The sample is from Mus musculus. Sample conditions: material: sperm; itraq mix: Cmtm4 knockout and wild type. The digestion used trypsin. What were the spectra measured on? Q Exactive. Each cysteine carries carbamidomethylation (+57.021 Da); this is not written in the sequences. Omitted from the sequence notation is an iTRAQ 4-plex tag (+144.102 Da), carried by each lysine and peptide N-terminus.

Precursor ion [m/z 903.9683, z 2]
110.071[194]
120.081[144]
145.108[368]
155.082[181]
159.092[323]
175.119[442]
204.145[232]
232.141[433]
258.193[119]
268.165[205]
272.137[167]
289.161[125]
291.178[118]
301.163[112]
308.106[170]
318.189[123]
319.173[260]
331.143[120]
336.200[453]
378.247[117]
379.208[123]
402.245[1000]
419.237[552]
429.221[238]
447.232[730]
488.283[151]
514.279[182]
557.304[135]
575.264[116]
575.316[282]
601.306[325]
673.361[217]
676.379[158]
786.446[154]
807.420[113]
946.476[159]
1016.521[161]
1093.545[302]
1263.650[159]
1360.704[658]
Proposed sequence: SSQPGIFCIGVDLNR [0.99]
Modified residues: only the fixed ones
Theoretical neutral mass: 1805.9216 Da
Mass error: +0.2 ppm
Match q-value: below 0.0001
Stretches of unproven order: G10-D12
Fragment ions:
110.071[194] unassigned
120.081[144] Imm-F
145.108[368] cleaved tag
155.082[181] PG internal
159.092[323] unassigned
175.119[442] y1
204.145[232] a1
232.141[433] b1
258.193[119] unassigned
268.165[205] PGI internal
272.137[167] y2-NH3
289.161[125] y2
291.178[118] a2
301.163[112] b2-H2O
308.106[170] FC internal
318.189[123] unassigned
319.173[260] b2
331.143[120] CIG internal
336.200[453] unassigned
378.247[117] unassigned
379.208[123] unassigned
402.245[1000] y3
419.237[552] a3
429.221[238] b3-H2O
447.232[730] b3
488.283[151] unassigned
514.279[182] unassigned
557.304[135] unassigned
575.264[116] PGIFC internal
575.316[282] unassigned
601.306[325] b5
673.361[217] y6
676.379[158] unassigned
786.446[154] y7
807.420[113] unassigned
946.476[159] y8
1016.521[161] unassigned
1093.545[302] y9
1263.650[159] y11
1360.704[658] y12